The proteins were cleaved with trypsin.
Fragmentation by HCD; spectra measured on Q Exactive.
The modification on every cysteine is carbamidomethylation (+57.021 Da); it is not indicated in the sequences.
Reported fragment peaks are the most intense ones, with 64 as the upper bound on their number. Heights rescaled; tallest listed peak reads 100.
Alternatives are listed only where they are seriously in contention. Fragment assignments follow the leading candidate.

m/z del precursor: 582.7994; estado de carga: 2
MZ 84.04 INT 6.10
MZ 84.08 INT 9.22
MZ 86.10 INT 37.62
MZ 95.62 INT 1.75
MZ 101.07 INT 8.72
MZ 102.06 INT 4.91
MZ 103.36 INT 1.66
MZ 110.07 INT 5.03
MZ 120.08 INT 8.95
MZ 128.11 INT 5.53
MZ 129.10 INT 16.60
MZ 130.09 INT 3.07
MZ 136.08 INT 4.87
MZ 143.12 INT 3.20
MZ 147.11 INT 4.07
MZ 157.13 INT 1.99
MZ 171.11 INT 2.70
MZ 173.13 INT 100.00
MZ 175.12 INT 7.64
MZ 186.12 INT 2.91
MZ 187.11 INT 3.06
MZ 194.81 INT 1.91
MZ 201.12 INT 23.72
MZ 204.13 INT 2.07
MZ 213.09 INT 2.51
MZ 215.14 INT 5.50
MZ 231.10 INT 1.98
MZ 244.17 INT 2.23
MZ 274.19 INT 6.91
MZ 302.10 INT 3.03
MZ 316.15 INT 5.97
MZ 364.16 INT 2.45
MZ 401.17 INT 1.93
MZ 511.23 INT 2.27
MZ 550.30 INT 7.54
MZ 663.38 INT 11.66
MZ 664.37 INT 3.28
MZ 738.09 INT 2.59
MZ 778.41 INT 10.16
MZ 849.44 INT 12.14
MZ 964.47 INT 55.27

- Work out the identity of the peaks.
  84.04 [imm(E-H2O)], 86.10 [imm(L/I)], 102.06 [imm(E)], 120.08 [imm(F)], 173.13 [a2+], 175.12 [y1+], 201.12 [b2+], 274.19 [y2+], 302.10 [internal DAD], 316.15 [b3+], 550.30 [y4+], 663.38 [y5+], 778.41 [y6+], 849.44 [y7+], 964.47 [y8+]

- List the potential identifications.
  1. TVDADLFEVR 99%

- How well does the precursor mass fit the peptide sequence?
  Referenced to the computed m/z of 582.7984, the error is +1.7 ppm.

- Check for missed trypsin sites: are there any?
  None.